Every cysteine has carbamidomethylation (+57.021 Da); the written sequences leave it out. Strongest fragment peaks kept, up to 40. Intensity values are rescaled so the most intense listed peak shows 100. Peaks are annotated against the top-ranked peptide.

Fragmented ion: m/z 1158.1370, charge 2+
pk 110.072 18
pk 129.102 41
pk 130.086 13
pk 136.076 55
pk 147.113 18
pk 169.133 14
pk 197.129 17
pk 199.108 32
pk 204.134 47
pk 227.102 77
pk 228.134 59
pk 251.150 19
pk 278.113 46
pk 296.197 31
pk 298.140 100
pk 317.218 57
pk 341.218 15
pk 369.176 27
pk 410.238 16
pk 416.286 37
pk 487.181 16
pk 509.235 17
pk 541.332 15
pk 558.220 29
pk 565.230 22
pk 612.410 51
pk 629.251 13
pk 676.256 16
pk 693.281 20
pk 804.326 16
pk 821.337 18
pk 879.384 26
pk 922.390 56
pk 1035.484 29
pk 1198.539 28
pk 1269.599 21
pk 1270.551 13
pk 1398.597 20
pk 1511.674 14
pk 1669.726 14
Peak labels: Imm-H = 110.072 | y1-18 = 129.102 | y1-17 = 130.086 | y1 = 147.113 | y2 = 204.134 | b2 = 228.134 | int(PVV) = 296.197 | y3 = 317.218 | b3 = 341.218 | b4-18 = 410.238 | y4 = 416.286 | b5 = 541.332 | y6 = 612.410
Interpretation: VQLSLVANPSHLEAEDPVVLGK [90%]
Elemental formula: C103H171N27O33
Calculated monoisotopic mass: 2314.2533 Da
Precursor error: +2.7 ppm
Taxon: Neurospora crassa

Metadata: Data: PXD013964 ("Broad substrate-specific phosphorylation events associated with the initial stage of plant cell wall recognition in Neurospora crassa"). Species of origin: Neurospora crassa. Digestion: trypsin. Instrument = Q Exactive.